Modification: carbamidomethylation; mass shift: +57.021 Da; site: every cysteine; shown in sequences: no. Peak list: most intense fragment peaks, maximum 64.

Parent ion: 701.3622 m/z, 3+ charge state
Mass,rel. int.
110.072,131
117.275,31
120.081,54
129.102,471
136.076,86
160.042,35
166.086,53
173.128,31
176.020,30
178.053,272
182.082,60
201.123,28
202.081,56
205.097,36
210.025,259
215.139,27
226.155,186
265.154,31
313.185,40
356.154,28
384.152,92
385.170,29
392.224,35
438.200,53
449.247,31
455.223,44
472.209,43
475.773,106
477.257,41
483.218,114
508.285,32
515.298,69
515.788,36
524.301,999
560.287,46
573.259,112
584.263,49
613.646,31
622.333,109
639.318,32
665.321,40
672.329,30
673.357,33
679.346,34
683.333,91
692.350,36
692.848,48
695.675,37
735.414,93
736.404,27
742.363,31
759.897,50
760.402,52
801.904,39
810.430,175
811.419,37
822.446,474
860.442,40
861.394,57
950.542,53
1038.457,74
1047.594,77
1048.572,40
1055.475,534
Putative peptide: [Gln->pyro-Glu]-QASNVTNKNDPKSINSRVF, high, 99%
Elemental formula: C89H144N28O31 | Theoretical neutral mass: 2101.0552 Da | Error: +4.5 ppm | Matched intensity: 60% | Backbone bonds with an ion: 11 of 18 | Taxon: Homo sapiens | Residues the ladder does not order: Q1-N4, N7-D10, S16-R17
Peak assignments: 120.08 immonium F | 166.09 y1 | 173.13 internal-VT-CO | 201.12 internal-VT | 202.08 internal-SN | 226.16 internal-PK | 265.15 y2 | 313.19 internal-PKS | 356.15 a4 | 384.15 b4 | 455.22 a5 | 475.77 y8^2 | 483.22 b5 | 508.29 y4 | 515.30 y9-H2O^2 | 515.79 y9-NH3^2 | 524.30 y9^2 | 584.26 b6 | 622.33 y5 | 695.68 precursor-NH3^3 | 735.41 y6 | 759.90 y13^2 | 760.40 y13^2 isotope | 810.43 y14^2 | 822.45 y7 | 950.54 y8 | 1038.46 b10-NH3 | 1047.59 y9 | 1055.48 b10

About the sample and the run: Organism(s): Homo sapiens. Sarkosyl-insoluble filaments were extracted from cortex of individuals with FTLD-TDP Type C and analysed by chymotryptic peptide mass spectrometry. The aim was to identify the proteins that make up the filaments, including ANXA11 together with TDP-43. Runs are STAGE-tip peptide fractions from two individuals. Conditions of this sample: material: prefrontal cortex, sarkosyl-insoluble filament extract; clinical group: FTLD-TDP type C; extract: sarkosyl-insoluble, chymotrypsin digest; fraction: 3. The protease used was chymotrypsin. Instrument = Q Exactive Plus; fragmentation = HCD.